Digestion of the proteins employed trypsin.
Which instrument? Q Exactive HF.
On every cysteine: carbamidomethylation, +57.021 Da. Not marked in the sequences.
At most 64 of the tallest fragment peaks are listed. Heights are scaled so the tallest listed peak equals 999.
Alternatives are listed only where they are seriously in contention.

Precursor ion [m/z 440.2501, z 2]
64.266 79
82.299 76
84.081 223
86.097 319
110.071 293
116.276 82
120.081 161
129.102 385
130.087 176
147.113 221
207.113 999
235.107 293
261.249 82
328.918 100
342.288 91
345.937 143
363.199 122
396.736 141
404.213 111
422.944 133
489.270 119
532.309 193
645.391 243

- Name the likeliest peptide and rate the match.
  SFLKQEK
Confidence: 99%
Not ruled out: -

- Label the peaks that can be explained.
  84.081,imm(K-NH3)
86.097,imm(L/I)
120.081,imm(F)
129.102,y1-H2O
130.087,y1-NH3
147.113,y1
207.113,a2
235.107,b2
396.736,y6^2
404.213,y3
532.309,y4
645.391,y5

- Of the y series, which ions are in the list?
  y1, y3, y4, y5 and y6.